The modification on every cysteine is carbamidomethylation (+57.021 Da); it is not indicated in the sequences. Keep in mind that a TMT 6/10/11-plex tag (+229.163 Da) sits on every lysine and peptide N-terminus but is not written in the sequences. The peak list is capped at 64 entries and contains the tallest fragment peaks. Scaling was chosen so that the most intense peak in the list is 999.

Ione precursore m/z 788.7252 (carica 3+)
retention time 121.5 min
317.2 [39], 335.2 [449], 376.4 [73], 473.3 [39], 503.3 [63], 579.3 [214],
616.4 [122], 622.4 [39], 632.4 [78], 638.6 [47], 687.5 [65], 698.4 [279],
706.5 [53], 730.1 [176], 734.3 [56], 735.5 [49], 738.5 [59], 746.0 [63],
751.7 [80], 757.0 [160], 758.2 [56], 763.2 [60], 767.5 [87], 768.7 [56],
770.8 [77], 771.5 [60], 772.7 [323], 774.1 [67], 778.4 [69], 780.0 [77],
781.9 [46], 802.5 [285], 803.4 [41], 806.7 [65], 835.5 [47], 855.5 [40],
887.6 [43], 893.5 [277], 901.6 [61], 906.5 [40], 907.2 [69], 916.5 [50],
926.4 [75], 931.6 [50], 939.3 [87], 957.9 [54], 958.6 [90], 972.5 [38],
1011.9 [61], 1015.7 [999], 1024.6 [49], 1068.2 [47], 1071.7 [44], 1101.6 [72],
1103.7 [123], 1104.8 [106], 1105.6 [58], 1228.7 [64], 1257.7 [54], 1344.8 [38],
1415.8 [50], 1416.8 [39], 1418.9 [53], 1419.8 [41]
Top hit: SWLADVAEKDPDEDCR
Probability: 99%
Formula: C95[13C]8H160N24[15N]2O35S
Mass error: +2.9 ppm
Bonds covered: 11 of 15
Source protein: Telomere length regulation protein TEL2 homolog (TELO2, Q9Y4R8)
Position in protein: 799-814
Organism: Homo sapiens
Peak identities: y2 = 335.2, b2 = 503.3, y4 = 579.3, b3 = 616.4, y8++ = 632.4, b4 = 687.5, b9++ = 730.1, y11++ = 781.9, b5 = 802.5, b5 13C = 803.4, b12++ = 893.5, b6 = 901.6, y7 = 906.5, y14++ = 931.6, b7 = 972.5, b14++ = 1015.7, y15++ = 1024.6, b8 = 1101.6

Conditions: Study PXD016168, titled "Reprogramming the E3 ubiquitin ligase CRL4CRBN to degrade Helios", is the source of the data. This sample is of Homo sapiens origin. The sample: run type: fraction series; strain: Jurkat; material: cells; health: T-cell acute lymphoblastic leukemia cell line; time: 4 hours; tmt channels: vehicle (DMSO) x3, ALV1 1 µM, ALV2 1 µM; fraction: 19. The protease here was trypsin. MS instrument: Orbitrap Fusion Lumos | fragmentation: CID. Low-resolution MS/MS; allow 0.5 m/z on fragment masses.